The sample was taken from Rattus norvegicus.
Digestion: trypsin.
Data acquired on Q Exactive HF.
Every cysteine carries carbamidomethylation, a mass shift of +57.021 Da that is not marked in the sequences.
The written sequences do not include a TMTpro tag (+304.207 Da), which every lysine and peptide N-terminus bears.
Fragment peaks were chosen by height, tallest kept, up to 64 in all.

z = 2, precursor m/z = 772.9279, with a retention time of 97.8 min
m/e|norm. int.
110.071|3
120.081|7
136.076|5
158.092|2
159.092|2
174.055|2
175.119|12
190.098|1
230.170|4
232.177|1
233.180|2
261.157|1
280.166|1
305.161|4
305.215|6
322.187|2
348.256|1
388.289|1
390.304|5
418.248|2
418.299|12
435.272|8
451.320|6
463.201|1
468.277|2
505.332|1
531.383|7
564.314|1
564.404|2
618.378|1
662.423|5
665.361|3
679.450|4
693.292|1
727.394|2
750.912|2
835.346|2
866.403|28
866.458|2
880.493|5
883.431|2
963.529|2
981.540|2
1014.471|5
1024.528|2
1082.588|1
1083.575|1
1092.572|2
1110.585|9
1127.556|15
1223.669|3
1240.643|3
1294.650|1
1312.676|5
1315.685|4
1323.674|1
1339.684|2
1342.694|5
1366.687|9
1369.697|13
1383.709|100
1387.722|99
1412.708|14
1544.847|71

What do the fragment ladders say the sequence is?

With a charge of 2+, the precursor at m/z 772.9279 amounts to 1543.841 Da as a neutral molecule.

For the y series, read from the C-terminus and start from water plus a proton (19.018):
y1 175.119: +156.101 = R
y2 322.187: +147.068 = F
y3 435.272: +113.085 = L/I
y4 564.314: +129.042 = E
y5 665.361: +101.047 = T
y ion 883.431: +218.070 = a gap, perhaps A + M(+15.99), or M + S
y ion 1014.471: +131.040 = M
y ion 1127.556: +113.085 = L/I
Last y ion to MH+: 417.29 = L/I with the terminal +304.21

b series read N-terminus first; origin at a proton (1.007):
b1 418.299: +417.292 = L/I with the terminal +304.21
b2 531.383: +113.084 = L/I
b3 662.423: +131.040 = M
b ion 880.493: +218.070 = a gap, perhaps A + M(+15.99), or M + S
b ion 981.540: +101.047 = T
b ion 1110.585: +129.045 = E
b ion 1223.669: +113.084 = L/I
How far from the last b ion to MH+ minus water? 303.17 = a gap, perhaps F + R

Sequence with mass gaps: LLM<218.070>TELFR. I and L are not distinguished.

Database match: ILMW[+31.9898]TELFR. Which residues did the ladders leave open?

- W[+31.9898]: calculated 218.069, observed 218.070
Whole peptide: calculated 1543.839 Da, measured 1543.841.

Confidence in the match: fairly high, 90%
Identified fragments: immonium F (120.081), y_1-NH3 (158.092), immonium W (159.092), y_1 (175.119), y_2-NH3 (305.161), intact tag (305.215), y_2 (322.187), a_1 (390.304), y_3-NH3 (418.248), b_1 (418.299), y_3 (435.272), int(LMW[+31.9898]) (463.201), b_2 (531.383), y_4 (564.314), b_3 (662.423), y_5 (665.361), y_6-NH3 (866.403), b_4 (880.493), y_6 (883.431), b_5-H2O (963.529), b_5 (981.540), y_7 (1014.471), a_6 (1082.588), b_6-H2O (1092.572), b_6 (1110.585), y_8 (1127.556), b_7 (1223.669), prec (1544.847)